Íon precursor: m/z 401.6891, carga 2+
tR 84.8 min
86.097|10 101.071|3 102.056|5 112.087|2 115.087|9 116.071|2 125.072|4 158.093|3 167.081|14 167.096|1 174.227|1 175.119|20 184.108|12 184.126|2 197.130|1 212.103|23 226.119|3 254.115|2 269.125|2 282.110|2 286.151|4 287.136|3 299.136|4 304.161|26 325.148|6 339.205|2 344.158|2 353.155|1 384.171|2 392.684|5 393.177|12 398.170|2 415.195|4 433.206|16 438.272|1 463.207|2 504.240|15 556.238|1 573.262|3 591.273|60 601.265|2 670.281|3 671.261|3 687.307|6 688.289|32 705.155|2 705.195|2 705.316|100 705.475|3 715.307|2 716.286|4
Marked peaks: {"175.119": "y1", "304.161": "y2", "433.206": "y3", "504.240": "y4", "591.273": "y5", "705.316": "y6", "212.103": "b2", "299.136": "b3", "158.093": "y1-NH3", "286.151": "y2-H2O", "287.136": "y2-NH3", "415.195": "y3-H2O", "573.262": "y5-H2O", "687.307": "y6-H2O", "688.289": "y6-NH3", "344.158": "y6-H2O^2+", "282.110": "b3-NH3", "184.108": "a2", "392.684": "p-H2O^2+", "393.177": "p-NH3^2+", "102.056": "immonium E", "112.087": "immonium R-NH3"}
Best match: PNSAEER (prob. 0.99)
Monoisotopic mass: 801.3617 Da
Precursor mass error: +2.4 ppm
Explained intensity: 79%
Backbone bonds with an ion: 6 of 6
Protein match: Alpha-S1-casein (CSN1S1, P02662)
Position in protein: 128-134

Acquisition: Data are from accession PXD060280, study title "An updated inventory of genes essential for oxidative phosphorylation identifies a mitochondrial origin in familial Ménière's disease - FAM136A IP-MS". The sample originates from Homo sapiens. The enzyme used for digestion was trypsin. Mass spectrometer: Orbitrap Exploris 480. Fragmentation method: HCD.